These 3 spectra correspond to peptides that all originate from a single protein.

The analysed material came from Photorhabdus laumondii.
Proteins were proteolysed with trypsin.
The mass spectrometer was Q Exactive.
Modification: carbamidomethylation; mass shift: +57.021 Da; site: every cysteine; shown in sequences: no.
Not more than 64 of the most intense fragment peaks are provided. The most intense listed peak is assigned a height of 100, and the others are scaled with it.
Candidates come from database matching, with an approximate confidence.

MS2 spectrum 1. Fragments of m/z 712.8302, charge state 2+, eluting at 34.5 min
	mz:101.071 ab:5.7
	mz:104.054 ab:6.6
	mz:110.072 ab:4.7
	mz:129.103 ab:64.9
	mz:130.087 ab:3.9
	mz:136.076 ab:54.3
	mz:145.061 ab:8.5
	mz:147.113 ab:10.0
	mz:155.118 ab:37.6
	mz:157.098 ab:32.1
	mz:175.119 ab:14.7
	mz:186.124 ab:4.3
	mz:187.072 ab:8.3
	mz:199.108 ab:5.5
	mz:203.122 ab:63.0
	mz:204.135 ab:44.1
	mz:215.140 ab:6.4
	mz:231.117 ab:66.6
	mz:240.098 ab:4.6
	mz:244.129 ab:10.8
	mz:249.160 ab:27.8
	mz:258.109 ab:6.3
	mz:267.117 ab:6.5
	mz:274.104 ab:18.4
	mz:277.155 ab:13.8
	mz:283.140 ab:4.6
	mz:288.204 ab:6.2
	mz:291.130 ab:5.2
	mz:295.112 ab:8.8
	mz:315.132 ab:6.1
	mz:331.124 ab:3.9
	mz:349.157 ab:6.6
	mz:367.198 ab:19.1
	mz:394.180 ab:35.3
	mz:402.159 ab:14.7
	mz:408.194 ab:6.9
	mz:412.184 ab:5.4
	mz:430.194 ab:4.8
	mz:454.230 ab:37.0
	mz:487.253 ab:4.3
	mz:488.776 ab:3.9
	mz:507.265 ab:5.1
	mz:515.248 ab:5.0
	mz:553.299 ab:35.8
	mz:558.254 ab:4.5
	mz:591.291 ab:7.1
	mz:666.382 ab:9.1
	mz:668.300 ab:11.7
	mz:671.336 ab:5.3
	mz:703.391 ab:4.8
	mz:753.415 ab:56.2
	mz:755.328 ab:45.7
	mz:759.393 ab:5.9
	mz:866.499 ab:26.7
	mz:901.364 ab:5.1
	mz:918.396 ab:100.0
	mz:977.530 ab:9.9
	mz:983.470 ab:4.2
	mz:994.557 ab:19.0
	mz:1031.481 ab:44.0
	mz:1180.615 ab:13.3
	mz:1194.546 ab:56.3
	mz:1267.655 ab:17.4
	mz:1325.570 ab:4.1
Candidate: VMYLYSNSYER
How sure: 99%
Other contenders: none in contention
Annotation:
* 175.119 = y1
* 668.300 = y5
* 755.328 = y6
* 918.396 = y7
* 1031.481 = y8
* 1194.546 = y9
* 231.117 = b2
* 394.180 = b3
* 507.265 = b4
* 901.364 = y7-17
* 203.122 = a2
* 249.160 = int YL-28
* 267.117 = int MY-28
* 277.155 = int YL
* 295.112 = int MY
* 408.194 = int MYL
* 104.054 = imm(M)
* 136.076 = imm(Y)

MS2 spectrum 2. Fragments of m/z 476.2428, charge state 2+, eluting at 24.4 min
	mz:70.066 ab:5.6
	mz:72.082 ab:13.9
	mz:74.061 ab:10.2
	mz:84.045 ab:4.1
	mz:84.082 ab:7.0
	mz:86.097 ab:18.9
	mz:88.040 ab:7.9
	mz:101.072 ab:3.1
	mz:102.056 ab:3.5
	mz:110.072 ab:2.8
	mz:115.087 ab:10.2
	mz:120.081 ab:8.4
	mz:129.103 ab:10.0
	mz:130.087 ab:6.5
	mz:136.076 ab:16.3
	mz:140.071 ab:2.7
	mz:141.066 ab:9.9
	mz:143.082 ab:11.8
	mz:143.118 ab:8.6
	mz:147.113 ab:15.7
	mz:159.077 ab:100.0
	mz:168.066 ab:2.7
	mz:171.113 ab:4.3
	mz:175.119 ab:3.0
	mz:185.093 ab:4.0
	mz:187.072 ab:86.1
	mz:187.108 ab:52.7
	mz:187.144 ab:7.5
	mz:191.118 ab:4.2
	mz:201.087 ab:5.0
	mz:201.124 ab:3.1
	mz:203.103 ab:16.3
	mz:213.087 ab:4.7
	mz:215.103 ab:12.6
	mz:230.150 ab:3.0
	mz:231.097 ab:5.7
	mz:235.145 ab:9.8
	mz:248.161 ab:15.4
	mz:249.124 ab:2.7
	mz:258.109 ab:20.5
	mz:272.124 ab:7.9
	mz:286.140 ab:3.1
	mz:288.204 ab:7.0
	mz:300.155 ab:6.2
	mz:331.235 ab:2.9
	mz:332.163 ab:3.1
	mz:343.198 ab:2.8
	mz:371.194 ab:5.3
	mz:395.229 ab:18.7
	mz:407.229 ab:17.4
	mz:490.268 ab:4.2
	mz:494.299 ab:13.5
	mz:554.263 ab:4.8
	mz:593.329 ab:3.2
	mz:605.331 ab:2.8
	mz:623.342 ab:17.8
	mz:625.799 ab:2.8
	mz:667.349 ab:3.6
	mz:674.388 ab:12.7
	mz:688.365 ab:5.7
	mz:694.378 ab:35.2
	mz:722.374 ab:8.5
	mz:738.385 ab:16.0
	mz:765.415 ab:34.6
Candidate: DAAAEVFTK
How sure: 99%
Other contenders: none in contention
Annotation:
* 147.113 = y1
* 248.161 = y2
* 395.229 = y3
* 494.299 = y4
* 623.342 = y5
* 694.378 = y6
* 765.415 = y7
* 187.072 = b2
* 258.109 = b3
* 129.103 = y1-18
* 130.087 = y1-17
* 230.150 = y2-18
* 605.331 = y5-18
* 88.040 = a1
* 159.077 = a2
* 115.087 = int AA-28
* 143.082 = int AA
* 201.087 = int AE
* 249.124 = int FT
* 272.124 = int AAE
* 300.155 = int AEV
* 371.194 = int AAEV
* 72.082 = imm(V)
* 74.061 = imm(T)
* 84.045 = imm(E-18)
* 84.082 = imm(K-17)
* 102.056 = imm(E)
* 120.081 = imm(F)

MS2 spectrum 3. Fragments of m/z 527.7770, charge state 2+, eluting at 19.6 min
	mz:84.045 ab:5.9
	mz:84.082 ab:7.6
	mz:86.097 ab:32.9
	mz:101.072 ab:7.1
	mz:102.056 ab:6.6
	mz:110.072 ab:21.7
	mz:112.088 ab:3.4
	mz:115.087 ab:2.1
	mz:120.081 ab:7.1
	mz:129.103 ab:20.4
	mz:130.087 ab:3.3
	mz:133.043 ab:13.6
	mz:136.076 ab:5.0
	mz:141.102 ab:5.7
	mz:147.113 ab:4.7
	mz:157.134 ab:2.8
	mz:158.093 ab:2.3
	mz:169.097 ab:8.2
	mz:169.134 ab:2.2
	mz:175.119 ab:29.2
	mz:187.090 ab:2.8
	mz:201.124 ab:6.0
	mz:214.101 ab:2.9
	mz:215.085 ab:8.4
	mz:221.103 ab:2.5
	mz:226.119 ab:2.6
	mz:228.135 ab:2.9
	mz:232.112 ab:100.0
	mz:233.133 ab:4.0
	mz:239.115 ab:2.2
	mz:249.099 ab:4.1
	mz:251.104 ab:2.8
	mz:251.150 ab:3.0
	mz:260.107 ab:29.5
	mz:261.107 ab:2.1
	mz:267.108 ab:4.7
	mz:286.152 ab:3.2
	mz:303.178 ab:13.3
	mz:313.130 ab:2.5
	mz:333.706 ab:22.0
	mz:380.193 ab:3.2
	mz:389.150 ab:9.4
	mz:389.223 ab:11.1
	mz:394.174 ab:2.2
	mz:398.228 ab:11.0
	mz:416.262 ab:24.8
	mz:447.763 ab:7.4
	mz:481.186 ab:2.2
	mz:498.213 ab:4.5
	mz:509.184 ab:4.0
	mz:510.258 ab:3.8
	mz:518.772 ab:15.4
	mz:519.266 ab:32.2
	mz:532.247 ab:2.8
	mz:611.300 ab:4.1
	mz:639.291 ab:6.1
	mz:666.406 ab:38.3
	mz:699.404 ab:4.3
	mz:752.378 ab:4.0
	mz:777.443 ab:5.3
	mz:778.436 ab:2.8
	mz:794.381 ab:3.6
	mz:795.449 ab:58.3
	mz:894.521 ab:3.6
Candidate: CVEHLLQR
How sure: 99%
Other contenders: none in contention
Annotation:
* 175.119 = y1
* 303.178 = y2
* 416.262 = y3
* 666.406 = y5
* 333.706 = y5^2
* 795.449 = y6
* 398.228 = y6^2
* 894.521 = y7
* 447.763 = y7^2
* 260.107 = b2
* 389.150 = b3
* 639.291 = b5
* 752.378 = b6
* 158.093 = y1-17
* 286.152 = y2-17
* 777.443 = y6-18
* 389.223 = y6-18^2
* 133.043 = a1
* 232.112 = a2
* 611.300 = a5
* 518.772 = precursor-18^2
* 519.266 = precursor-17^2
* 239.115 = int EH-28
* 249.099 = int EH-18
* 251.150 = int HL
* 267.108 = int EH
* 380.193 = int EHL
* 84.045 = imm(E-18)
* 86.097 = imm(L/I)
* 101.072 = imm(Q)
* 102.056 = imm(E)
* 110.072 = imm(H)
* 112.088 = imm(R-17)
* 261.107 = b2 iso1
* 778.436 = y6-18 iso1

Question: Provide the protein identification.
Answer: Catabolite repressor/activator (cra, A0A6L9JHL9).

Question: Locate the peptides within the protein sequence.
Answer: CVEHLLQR (109-116), VMYLYSNSYER (212-222), DAAAEVFTK (223-231).

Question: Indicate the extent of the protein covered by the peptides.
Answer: 28 of 335 residues; coverage 8%.